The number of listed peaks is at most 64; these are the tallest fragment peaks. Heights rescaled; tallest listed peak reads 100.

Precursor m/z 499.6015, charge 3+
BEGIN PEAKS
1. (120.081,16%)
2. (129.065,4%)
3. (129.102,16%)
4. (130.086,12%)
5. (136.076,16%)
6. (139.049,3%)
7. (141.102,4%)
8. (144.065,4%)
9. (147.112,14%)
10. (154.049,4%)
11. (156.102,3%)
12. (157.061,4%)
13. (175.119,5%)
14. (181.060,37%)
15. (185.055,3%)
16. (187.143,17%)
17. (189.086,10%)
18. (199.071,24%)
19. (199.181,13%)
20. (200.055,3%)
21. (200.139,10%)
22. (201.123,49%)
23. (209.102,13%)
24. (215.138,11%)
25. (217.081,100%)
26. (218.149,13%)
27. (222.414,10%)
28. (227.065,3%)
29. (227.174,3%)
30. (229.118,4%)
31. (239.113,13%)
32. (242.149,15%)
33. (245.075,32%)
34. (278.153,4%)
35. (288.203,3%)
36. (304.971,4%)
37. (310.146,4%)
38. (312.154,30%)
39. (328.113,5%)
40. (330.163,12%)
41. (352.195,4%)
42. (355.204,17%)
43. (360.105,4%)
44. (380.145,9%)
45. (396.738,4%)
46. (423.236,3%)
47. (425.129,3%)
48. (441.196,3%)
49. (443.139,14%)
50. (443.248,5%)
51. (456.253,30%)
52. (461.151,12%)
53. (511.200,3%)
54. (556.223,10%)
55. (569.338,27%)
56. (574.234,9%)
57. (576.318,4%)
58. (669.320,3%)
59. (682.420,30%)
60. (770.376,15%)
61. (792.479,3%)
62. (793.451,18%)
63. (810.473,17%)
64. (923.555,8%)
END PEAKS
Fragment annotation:
  129.102 y1-H2O
  130.086 y1-NH3
  147.112 y1
  187.143 int. TL-CO
  199.181 int. LI-CO
  200.139 y2-H2O
  201.123 y2-NH3
  209.102 int. HA
  215.138 int. TL
  217.081 a2
  218.149 y2
  227.065 b2-H2O
  227.174 int. LI
  239.113 int. TH
  242.149 int. IQ
  245.075 b2
  312.154 int. DTL-H2O
  330.163 int. DTL
  352.195 int. LTH
  355.204 y3
  360.105 b3
  396.738 y7-H2O²⁺
  423.236 int. LTHA
  443.139 b4-H2O
  443.248 int. DTLI
  456.253 y4
  461.151 b4
  556.223 b5-H2O
  569.338 y5
  574.234 b5
  682.420 y6
  792.479 y7-H2O
  793.451 y7-NH3
  810.473 y7
  923.555 y8
Proposed sequence: DEDTLIQLLTHAK
Conf.: secure
Not ruled out: none
Modifications: none; Theoretical neutral mass: 1495.7882 Da; Mass error: -3.7 ppm; Matched intensity: 73%; Bond coverage: 11 of 12; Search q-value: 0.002; Protein: Peptidyl-tRNA hydrolase 2, mitochondrial (Ptrh2, Q8R2Y8); Protein positions: 124-136; Neutral mass: 1495.783 Da; Order not shown by the fragments: D1-E2

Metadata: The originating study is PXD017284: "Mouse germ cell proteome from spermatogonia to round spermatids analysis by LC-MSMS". The biological material was derived from Mus musculus. Conditions of this sample: material: male germ cells; fraction: fraction 1. Proteins were digested with trypsin. Mass spectrometer: Q Exactive HF. Fragmentation method: HCD.